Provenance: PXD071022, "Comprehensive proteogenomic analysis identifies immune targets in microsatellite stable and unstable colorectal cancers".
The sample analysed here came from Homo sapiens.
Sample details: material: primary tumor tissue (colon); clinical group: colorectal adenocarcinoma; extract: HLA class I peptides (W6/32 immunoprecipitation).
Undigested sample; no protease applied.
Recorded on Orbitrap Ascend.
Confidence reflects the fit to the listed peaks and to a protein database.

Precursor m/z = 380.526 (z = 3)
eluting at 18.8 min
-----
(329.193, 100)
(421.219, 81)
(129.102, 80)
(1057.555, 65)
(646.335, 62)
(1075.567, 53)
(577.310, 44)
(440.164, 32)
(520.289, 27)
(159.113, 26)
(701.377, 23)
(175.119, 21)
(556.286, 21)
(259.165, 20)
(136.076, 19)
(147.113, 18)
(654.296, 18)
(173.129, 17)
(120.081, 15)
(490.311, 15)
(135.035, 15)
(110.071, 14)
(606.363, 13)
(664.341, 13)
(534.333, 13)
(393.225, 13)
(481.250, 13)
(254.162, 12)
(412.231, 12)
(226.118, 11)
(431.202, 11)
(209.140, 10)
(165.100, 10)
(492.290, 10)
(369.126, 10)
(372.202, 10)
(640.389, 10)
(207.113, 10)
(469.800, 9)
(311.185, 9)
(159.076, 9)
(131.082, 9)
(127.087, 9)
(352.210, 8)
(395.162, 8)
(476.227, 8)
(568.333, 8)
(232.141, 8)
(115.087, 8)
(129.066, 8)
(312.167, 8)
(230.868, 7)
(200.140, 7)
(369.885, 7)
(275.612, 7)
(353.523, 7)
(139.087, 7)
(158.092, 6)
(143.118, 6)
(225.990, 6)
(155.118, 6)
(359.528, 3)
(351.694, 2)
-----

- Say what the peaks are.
  y1+ +R (175.119), y2+ +G (232.141), y3+ +P (329.193), y3++ (165.100), y4+ +M(ox) (476.227), b3+ +RTY (421.219), b4+ +V (520.289), b5+ +G (577.310), b6+ +S (664.341), y1-NH3+ (158.092), y3-H2O+ (311.185), y3-NH3+ (312.167), y4-CH4SO+ (412.231), y6-CH4SO+ (556.286), b6-H2O+ (646.335), a3+ (393.225), a4+ (492.290), imm(Y) (136.076)

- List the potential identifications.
  RTYVGSM(ox)PGR
Probability correct: 99%

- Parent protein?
  Lon protease homolog 2, peroxisomal (LONP2, Q86WA8), residues 415 to 424.

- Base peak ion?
  m/z 329.193, ion y3+, the last 3 residues (PGR), charge 1+.